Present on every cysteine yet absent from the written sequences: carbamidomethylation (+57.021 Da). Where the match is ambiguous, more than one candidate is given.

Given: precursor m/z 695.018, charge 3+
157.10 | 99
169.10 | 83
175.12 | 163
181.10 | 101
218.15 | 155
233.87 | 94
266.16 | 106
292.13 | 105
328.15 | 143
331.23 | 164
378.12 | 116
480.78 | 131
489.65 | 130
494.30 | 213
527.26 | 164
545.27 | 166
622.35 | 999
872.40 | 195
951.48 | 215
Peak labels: y2 (218.15); y3 (331.23); y4 (494.30); y6 (622.35); y9 (951.48); b2 (157.10); b6 (545.27); b9 (872.40); b6-H2O (527.26); int GAY (292.13)
Shortlist:
1) VGSGPFPTELFDDVGAYLAK 90%
Chemical formula: C97H143N21O30; Theoretical neutral mass: 2082.0310 Da; Explained intensity: 70%; Protein match: Adenylosuccinate synthetase (purA, Q9HUM6); Protein positions: 274-293; Observed mass: 2082.032 Da; Order taken from the database: V1-G2, S3-F6, P7-E9, L10-F11, D12-V14, G15-A16, A19-K20

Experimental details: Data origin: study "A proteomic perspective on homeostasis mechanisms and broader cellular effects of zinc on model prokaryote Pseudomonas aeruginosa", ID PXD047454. Taxonomy: Pseudomonas aeruginosa PAO1. The sample: material: cells; medium: M9 minimal medium; time: 16 h (mid-log phase). Digested with trypsin. The instrument in this experiment was Q Exactive.